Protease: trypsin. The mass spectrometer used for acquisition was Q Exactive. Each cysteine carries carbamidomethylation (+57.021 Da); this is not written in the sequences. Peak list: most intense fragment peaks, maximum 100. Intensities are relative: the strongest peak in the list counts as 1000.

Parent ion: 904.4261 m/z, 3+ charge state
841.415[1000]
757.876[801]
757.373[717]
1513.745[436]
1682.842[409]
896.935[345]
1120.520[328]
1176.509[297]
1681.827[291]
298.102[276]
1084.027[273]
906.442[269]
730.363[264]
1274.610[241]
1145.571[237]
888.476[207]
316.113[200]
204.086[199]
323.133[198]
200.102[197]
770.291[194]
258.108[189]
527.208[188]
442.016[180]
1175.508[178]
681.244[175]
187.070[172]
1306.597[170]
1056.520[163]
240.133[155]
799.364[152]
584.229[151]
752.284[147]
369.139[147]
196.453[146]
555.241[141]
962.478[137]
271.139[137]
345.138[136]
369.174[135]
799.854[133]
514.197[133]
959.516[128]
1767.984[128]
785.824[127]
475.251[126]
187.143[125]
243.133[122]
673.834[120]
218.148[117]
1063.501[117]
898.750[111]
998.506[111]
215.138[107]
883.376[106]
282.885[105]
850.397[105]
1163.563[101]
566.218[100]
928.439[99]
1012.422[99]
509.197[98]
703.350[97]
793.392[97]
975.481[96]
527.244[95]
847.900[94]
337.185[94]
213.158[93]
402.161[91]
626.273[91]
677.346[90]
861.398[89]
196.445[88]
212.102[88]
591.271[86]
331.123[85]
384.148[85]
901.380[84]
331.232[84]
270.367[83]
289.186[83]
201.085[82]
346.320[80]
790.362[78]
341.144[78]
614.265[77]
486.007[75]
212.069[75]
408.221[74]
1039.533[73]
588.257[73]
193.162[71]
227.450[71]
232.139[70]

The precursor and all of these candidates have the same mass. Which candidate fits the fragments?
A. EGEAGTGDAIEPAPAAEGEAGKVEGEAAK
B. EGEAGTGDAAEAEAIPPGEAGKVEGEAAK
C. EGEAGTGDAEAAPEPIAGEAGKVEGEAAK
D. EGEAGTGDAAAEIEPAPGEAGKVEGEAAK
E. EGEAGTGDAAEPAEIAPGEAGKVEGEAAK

Option A.

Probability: 99%
Annotated peaks: 187.070 is b2, 218.148 is y2, 240.133 is internal APA, 258.108 is internal GEA, 289.186 is y3, 298.102 is b3-H2O, 316.113 is b3, 331.123 is internal GTGD, 337.185 is internal PAPA, 345.138 is internal TGDA, 369.139 is b4-H2O, 369.174 is internal PAAE, 408.221 is internal PAPAA, 475.251 is y5, 527.208 is b6-H2O, 555.241 is internal PAAEGE, 584.229 is b7-H2O, 703.350 is y7, 757.373 is y16²⁺, 757.876 is y16²⁺ 13C, 770.291 is b9-H2O, 841.415 is y18²⁺, 883.376 is b10-H2O, 888.476 is y9, 896.935 is y19-H2O²⁺, 898.750 is precursor-NH3³⁺, 901.380 is b10, 959.516 is y10, 962.478 is y20²⁺, 1012.422 is b11-H2O, 1084.027 is y23²⁺, 1145.571 is y12, 1274.610 is y13, 1513.745 is y16, 1681.827 is y18, 1682.842 is y18 13C